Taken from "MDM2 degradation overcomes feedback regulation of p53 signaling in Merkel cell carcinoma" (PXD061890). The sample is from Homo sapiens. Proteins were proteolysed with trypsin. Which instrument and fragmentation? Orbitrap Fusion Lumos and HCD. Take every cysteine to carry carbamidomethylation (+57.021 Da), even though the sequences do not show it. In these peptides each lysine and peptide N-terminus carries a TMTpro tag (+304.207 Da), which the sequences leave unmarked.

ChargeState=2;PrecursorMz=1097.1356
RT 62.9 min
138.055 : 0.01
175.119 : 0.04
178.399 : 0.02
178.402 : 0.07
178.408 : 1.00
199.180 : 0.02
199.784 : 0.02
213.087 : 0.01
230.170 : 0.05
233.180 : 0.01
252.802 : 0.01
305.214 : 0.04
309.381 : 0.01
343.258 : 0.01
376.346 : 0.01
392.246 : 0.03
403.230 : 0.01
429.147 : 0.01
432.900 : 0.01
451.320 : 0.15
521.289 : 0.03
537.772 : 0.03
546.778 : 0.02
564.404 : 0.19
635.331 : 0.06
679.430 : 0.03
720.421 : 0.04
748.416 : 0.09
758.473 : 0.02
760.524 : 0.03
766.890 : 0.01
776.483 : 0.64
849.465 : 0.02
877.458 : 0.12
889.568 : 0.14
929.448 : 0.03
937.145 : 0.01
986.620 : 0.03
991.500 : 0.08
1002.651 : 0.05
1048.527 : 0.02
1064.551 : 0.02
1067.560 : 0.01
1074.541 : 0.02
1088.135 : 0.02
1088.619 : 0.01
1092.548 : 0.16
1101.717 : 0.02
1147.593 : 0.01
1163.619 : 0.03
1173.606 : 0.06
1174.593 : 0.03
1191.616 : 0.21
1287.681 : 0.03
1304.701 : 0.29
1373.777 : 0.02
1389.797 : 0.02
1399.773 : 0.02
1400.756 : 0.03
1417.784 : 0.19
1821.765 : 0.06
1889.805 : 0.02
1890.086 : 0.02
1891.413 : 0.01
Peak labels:
| m/z | ion |
|---|---|
| 213.087 | internal-PD |
| 305.214 | whole tag |
| 392.246 | b1 |
| 451.320 | y1 |
| 521.289 | b2 |
| 564.404 | y2 |
| 635.331 | b3 |
| 679.430 | y3 |
| 720.421 | a4 |
| 748.416 | b4 |
| 758.473 | y4-18 |
| 776.483 | y4 |
| 849.465 | a5 |
| 877.458 | b5 |
| 889.568 | y5 |
| 991.500 | b6 |
| 1002.651 | y6 |
| 1064.551 | a7 |
| 1074.541 | b7-18 |
| 1088.135 | prec-18^2 |
| 1088.619 | prec-17^2 |
| 1092.548 | b7 |
| 1101.717 | y7 |
| 1163.619 | a8 |
| 1173.606 | b8-18 |
| 1174.593 | b8-17 |
| 1191.616 | b8 |
| 1287.681 | b9-17 |
| 1304.701 | b9 |
| 1389.797 | a10 |
| 1399.773 | b10-18 |
| 1400.756 | b10-17 |
| 1417.784 | b10 |
Assignment: SENLENTVIIPDIK
Probability: 0.99
PTMs: only the fixed ones
Elemental formula: C85[13C]14H167N19[15N]4O31
Theoretical neutral mass: 2192.2549 Da
Precursor error: +0.8 ppm
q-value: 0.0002
Protein match: E3 ubiquitin-protein ligase MYCBP2 (MYCBP2, O75592)
Protein positions: 127-140
Organism: Homo sapiens
Measured neutral mass: 2192.257 Da